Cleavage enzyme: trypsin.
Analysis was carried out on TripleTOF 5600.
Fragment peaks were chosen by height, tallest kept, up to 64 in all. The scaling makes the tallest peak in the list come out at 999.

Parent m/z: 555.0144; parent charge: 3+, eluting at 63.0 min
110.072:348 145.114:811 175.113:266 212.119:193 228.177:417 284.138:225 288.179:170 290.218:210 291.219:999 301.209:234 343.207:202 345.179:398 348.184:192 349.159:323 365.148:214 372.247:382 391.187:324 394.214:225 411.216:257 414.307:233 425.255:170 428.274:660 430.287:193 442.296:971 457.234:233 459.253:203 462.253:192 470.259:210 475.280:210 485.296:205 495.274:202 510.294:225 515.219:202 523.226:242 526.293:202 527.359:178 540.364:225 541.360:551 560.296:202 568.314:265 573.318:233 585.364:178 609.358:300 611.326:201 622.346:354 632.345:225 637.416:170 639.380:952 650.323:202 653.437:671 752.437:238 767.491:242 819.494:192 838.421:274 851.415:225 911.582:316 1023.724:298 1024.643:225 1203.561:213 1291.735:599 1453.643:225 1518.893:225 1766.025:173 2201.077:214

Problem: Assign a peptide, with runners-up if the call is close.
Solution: (+144.10)-LNPGIK(+144.10)LPNHK(+144.10)
How sure: highly likely

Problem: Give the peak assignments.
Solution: 291.219 (y(1)) | 639.380 (y(4)) | 428.274 (y(2)) | 622.346 (y(4)-NH3) | 110.072 (immonium H) | 911.582 (b(6)) | 1024.643 (y(6))

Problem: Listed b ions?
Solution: b6.

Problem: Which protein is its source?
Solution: Phosphate-binding protein PstS (pstS, A0A2W1JZK2), residues 157 to 167.

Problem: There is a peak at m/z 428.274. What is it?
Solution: For m/z 428.274, the assignment is y(2): the last 2 residues (HK), charge 1+.